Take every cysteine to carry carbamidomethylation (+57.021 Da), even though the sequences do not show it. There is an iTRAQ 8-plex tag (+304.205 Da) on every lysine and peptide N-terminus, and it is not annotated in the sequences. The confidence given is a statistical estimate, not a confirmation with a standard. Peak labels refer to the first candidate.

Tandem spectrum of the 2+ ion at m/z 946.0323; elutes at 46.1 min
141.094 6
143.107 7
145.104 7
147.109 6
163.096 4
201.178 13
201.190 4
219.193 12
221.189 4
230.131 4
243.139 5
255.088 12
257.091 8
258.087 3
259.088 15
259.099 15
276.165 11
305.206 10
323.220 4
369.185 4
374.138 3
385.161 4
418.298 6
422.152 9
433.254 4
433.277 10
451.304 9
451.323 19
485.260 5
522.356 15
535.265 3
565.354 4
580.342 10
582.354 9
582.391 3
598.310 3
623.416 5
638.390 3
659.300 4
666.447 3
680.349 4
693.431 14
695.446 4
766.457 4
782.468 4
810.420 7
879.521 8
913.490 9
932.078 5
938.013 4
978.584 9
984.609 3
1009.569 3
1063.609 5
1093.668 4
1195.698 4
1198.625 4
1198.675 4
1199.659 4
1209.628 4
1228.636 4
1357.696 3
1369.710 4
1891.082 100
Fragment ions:
433.277	b1
451.323	y1
522.356	y2
580.342	b2
693.431	b3
913.490	y5
978.584	b5
1198.625	y7
1369.710	b8
Candidate peptides: {"QFIWVFEDAK": "secure, 99%"}
Mods: only the fixed ones
Molecular formula: C77[13C]14H135N19[15N]2O22
Precursor mass error: -0.0 ppm
Intensity explained: 19%
Measured neutral mass: 1890.050 Da

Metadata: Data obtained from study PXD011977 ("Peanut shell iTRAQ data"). Sampled organism(s): Arachis hypogaea. Sample details: run type: fraction series; material: shell; extract: high-pH reversed-phase peptide fraction; itraq channels: mixed treatment conditions. Peptides were generated by digestion with trypsin. The instrument used was TripleTOF 5600.